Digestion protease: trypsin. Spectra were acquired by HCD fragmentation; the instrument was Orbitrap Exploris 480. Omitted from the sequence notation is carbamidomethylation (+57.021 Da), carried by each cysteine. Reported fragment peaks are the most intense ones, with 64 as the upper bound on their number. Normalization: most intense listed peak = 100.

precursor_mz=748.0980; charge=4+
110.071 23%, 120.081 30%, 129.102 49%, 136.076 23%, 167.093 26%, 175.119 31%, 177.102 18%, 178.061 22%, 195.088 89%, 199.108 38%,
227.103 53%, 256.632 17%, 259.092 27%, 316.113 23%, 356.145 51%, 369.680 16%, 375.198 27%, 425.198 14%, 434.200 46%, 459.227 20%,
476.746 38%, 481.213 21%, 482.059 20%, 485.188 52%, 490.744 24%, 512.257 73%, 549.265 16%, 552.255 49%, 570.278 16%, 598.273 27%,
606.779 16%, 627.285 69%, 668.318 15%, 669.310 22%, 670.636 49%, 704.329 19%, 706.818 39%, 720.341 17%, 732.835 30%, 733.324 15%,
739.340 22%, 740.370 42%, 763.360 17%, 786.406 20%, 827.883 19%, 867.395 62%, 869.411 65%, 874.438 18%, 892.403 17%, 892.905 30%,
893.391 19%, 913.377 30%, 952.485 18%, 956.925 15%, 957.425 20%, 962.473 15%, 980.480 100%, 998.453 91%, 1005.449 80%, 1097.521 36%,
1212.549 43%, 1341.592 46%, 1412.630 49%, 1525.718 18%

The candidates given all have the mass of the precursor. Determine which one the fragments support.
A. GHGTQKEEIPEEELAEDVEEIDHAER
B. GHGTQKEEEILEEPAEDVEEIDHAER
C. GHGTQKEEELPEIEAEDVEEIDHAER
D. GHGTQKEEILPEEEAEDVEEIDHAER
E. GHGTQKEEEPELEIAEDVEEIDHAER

GHGTQKEEIPEEELAEDVEEIDHAER, option A. Matched b and y ions per candidate: 32 for A, 20 for B, 24 for C, 24 for D and 26 for E.

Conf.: 99%
Assignments: 110.07 -> Imm-H | 167.09 -> a2 | 175.12 -> y1 | 195.09 -> b2 | 199.11 -> internal PE-CO | 227.10 -> internal PE | 256.63 -> y4++ | 259.09 -> internal EE | 316.11 -> internal AED | 356.15 -> internal PEE | 369.68 -> b7++ | 375.20 -> y3 | 425.20 -> b8-H2O++ | 434.20 -> b8++ | 481.21 -> b5 | 485.19 -> internal PEEE | 490.74 -> b9++ | 512.26 -> y4 | 549.27 -> y9++ | 552.26 -> y14+++ | 598.27 -> internal PEEEL | 606.78 -> y10++ | 627.29 -> y5 | 668.32 -> b12++ | 669.31 -> internal PEEELA | 670.64 -> y17+++ | 706.82 -> y12++ | 720.34 -> b7-H2O | 732.84 -> b13++ | 740.37 -> y6 | 763.36 -> y13++ | 827.88 -> y14++ | 867.40 -> b8 | 869.41 -> y7 | 892.40 -> y15++ | 892.91 -> y15++ M+1 | 952.49 -> a9 | 956.93 -> y16++ | 957.43 -> y16++ M+1 | 962.47 -> b9-H2O | 980.48 -> b9 | 998.45 -> y8 | 1005.45 -> y17++ | 1097.52 -> y9 | 1212.55 -> y10 | 1341.59 -> y11 | 1412.63 -> y12 | 1525.72 -> y13